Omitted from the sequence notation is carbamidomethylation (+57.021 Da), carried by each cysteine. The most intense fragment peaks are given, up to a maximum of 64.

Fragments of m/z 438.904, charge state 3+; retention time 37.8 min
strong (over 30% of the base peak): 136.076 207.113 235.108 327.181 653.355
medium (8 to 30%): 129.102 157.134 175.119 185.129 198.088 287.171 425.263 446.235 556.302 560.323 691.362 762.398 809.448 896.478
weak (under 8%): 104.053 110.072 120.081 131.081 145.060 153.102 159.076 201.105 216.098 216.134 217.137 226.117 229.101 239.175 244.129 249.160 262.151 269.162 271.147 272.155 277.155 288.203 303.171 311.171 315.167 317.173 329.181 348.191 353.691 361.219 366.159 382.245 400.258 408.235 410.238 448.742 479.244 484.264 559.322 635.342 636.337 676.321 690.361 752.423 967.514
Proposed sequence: AYLASGVPMHLR
Est. probability: 99%
PTMs: none | Theoretical neutral mass: 1313.6914 Da | Explained intensity: 81% | Bonds covered: 10 of 11 | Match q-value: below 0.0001 | Protein: Methyltransferase (FRAAL4831, Q0RGB6) | Organism: Frankia alni | Order not shown by the fragments: A1-Y2
Identified fragments: 104.053 -> immonium M | 110.072 -> immonium H | 131.081 -> internal AS-CO | 136.076 -> immonium Y | 145.060 -> internal SG | 157.134 -> internal LA-CO | 159.076 -> internal AS | 175.119 -> y1 | 185.129 -> internal LA | 198.088 -> internal ASG-H2O | 201.105 -> internal PM-CO | 207.113 -> a2 | 216.098 -> internal ASG | 226.117 -> internal SGV-H2O | 229.101 -> internal PM | 235.108 -> b2 | 244.129 -> internal SGV | 249.160 -> internal YL-CO | 277.155 -> internal YL | 288.203 -> y2 | 315.167 -> internal ASGV | 327.181 -> y5^2+ | 329.181 -> internal LASG | 348.191 -> b3 | 366.159 -> internal PMH | 408.235 -> y3-NH3 | 425.263 -> y3 | 448.742 -> y8^2+ | 479.244 -> internal PMHL | 484.264 -> y9^2+ | 556.302 -> y4 | 653.355 -> y5 | 752.423 -> y6 | 809.448 -> y7 | 896.478 -> y8 | 967.514 -> y9

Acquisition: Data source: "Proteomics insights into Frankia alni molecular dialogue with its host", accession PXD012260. The sample analysed here came from Frankia alni ACN14a. Conditions of this sample: strain: ACN14a. Proteins were proteolysed with trypsin. Instrument for these spectra: Q Exactive.